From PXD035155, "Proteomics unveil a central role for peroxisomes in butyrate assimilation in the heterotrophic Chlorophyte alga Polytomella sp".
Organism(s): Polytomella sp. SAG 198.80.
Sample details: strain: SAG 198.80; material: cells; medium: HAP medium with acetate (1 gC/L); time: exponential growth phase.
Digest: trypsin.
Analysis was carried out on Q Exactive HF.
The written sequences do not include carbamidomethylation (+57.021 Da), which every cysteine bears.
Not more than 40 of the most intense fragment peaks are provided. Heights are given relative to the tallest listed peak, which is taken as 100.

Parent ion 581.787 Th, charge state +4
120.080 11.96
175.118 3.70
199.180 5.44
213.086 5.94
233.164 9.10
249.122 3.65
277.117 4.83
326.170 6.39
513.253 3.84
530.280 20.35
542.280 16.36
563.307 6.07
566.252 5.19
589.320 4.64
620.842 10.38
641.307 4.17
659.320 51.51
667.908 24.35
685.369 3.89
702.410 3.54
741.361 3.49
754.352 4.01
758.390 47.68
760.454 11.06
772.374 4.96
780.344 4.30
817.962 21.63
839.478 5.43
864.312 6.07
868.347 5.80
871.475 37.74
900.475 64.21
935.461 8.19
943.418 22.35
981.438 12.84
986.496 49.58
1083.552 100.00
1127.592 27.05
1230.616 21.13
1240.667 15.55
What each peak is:
175.12  y1 +R
530.28  y4 +FHA
659.32  y5 +E
758.39  y6 +V
871.48  y7 +L
986.50  y8 +D
1083.55  y9 +P
542.28  y9^2
1230.62  y10 +F
981.44  b8
513.25  y4-17
641.31  y5-18
741.36  y6-17
233.16  a2
213.09  internal PD
249.12  internal FE-28
277.12  internal FE
326.17  internal PDL
120.08  imm(F)
Top candidate: IFEDKM(+15.99)NSIFPDLVEFHAR, 99%
PTMs: oxidation on M6; Calculated monoisotopic mass: 2323.1307 Da; Explained intensity: 61%; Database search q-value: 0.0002; Protein: glutathione transferase (PPAR00522_LOCUS13798, A0A7S0V6R1); Position in protein: 173-191; Measured neutral mass: 2323.119 Da; Residues the ladder does not order: I1-S8, F16-A18